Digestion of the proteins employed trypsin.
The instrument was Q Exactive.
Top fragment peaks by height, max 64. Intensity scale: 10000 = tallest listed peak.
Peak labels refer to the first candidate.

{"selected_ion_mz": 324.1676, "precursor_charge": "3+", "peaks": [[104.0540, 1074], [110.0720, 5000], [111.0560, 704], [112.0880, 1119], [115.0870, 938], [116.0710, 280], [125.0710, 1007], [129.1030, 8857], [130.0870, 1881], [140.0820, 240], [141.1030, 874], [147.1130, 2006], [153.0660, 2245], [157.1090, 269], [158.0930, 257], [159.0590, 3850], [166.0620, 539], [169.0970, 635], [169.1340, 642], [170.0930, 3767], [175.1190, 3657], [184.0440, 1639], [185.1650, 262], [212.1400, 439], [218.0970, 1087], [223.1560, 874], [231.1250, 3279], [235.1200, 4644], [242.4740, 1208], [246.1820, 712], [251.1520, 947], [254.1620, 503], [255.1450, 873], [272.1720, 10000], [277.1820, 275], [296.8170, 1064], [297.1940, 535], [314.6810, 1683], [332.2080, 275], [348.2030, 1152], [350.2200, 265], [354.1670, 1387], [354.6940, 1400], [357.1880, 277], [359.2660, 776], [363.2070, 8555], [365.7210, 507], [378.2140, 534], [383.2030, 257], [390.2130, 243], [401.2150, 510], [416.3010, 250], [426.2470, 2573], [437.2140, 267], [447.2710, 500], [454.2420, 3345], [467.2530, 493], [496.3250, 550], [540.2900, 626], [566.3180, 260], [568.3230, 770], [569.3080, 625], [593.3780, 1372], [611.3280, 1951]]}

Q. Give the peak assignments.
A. 104.0540 (immonium M), 112.0880 (immonium R-NH3), 157.1090 (y(1)-H2O), 158.0930 (y(1)-NH3), 175.1190 (y(1)), 218.0970 (a(2)), 242.4740 (y(6)^3), 254.1620 (y(2)-H2O), 255.1450 (y(2)-NH3), 272.1720 (y(2)), 314.6810 (y(5)^2), 354.6940 (y(6)-NH3^2), 357.1880 (internal ARE), 363.2070 (y(6)^2), 383.2030 (y(3)-H2O), 401.2150 (y(3)), 454.2420 (internal PARE), 540.2900 (y(4)-NH3), 611.3280 (y(5)-NH3)

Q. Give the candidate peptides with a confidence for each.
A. NMPAREPR, 99%